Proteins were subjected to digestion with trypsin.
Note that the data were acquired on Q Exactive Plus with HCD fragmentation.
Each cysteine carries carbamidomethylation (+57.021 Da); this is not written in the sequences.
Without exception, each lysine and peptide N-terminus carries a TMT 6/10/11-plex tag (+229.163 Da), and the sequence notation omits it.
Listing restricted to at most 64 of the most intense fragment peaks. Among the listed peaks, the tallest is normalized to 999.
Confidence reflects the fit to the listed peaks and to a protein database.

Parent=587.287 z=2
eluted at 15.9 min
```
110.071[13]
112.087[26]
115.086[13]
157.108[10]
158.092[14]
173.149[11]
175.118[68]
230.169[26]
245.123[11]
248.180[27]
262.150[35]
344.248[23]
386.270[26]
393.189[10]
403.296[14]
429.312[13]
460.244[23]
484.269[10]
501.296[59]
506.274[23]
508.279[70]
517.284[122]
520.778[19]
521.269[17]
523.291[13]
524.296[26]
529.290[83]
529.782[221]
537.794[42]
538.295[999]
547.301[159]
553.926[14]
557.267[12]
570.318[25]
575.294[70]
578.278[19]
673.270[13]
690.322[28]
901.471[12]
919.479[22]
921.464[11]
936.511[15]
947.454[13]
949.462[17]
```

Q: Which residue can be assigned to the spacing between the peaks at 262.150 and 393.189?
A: Gap 131.039: methionine (M), residue mass 131.040.

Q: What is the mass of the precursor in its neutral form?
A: 1172.559 Da, from (m/z − 1.00728) × 2.

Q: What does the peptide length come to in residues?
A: Peptide length = 7 residues.

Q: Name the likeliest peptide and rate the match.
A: RDS[Phospho]LMSR, 99%

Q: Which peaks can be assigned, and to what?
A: 175.118 = y1; 262.150 = y2; 393.189 = y3; 506.274 = y4; 673.270 = y5; 386.270 = b1; 501.296 = b2; 157.108 = y1-H2O; 158.092 = y1-NH3; 245.123 = y2-NH3; 575.294 = y5-H3PO4; 690.322 = y6-H3PO4; 484.269 = b2-NH3; 570.318 = b3-H3PO4; 901.471 = b6-H3PO4; 538.295 = p-H3PO4 2+; 578.278 = p-H2O 2+; 112.087 = imm(R-NH3); 230.169 = cleaved tag

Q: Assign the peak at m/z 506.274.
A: Ion: y4. m/z: 506.274. Corresponds to the last 4 residues (LMSR), charge 1+.

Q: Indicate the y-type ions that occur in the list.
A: y1, y2, y3, y4 and y5.

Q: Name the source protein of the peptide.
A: RNA-binding motif protein, X chromosome (rbmx, Q7ZWA3), residues 178 to 184.